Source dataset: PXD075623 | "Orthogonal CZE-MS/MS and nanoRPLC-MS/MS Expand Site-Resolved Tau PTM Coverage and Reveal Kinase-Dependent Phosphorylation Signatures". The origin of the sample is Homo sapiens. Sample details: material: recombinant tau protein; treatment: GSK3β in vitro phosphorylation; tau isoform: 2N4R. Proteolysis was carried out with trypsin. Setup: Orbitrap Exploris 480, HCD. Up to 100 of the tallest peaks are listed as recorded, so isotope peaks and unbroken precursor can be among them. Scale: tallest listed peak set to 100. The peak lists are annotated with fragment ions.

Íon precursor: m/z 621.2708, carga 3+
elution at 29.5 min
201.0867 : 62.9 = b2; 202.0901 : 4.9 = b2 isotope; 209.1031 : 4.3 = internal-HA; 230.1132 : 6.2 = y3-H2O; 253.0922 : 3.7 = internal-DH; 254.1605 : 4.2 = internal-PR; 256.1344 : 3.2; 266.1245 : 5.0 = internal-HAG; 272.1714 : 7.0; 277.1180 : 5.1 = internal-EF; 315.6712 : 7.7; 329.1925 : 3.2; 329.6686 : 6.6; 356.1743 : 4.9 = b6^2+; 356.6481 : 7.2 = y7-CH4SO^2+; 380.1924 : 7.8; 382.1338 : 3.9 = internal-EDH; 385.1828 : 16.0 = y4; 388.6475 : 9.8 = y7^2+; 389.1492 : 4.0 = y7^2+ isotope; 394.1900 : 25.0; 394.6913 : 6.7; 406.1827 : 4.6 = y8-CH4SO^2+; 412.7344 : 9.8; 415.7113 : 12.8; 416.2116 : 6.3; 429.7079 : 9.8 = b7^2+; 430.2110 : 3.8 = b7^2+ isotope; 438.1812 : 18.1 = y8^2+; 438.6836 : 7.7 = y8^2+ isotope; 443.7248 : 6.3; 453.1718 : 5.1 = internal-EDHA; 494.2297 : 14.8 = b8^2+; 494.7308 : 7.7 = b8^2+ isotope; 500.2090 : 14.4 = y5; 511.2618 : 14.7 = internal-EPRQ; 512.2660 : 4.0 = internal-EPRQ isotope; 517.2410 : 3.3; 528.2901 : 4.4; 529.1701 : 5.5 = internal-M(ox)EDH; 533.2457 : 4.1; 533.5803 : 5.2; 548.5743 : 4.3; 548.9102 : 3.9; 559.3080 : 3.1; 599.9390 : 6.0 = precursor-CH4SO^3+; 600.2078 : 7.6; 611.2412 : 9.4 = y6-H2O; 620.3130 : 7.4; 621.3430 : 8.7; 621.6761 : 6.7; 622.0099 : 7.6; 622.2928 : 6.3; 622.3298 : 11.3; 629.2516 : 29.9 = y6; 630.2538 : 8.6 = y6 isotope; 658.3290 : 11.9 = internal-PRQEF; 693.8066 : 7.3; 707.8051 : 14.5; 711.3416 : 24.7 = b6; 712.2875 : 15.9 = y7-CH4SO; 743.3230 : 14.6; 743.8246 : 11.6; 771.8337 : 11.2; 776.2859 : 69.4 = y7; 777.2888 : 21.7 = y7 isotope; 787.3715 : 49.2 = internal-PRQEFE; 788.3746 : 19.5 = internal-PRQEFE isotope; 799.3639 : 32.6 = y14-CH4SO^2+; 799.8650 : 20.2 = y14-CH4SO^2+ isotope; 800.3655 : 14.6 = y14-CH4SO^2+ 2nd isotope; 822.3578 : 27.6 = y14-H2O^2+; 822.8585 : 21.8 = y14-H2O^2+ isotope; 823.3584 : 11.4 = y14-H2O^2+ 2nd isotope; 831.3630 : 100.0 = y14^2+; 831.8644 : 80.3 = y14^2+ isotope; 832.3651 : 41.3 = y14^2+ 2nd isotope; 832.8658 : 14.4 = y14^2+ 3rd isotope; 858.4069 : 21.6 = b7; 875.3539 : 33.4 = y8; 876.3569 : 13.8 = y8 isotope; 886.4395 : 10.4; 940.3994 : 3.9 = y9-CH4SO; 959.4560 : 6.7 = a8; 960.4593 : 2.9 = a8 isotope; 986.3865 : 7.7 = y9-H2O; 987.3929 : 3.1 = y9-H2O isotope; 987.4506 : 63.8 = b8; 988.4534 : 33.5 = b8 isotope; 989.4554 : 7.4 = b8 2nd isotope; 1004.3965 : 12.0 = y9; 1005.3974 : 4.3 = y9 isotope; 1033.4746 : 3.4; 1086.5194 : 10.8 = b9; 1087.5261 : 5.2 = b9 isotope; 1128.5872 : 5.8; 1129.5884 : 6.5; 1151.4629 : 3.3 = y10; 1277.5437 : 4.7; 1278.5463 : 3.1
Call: AEPRQEFEVM(ox)EDHAGT - very high, 99%
Modified residues: oxidation on M10 | Molecular formula: C77H116N22O30S | Mass error: -2.3 ppm | Order not shown by the fragments: A1-E2, P3-E6, H13-T16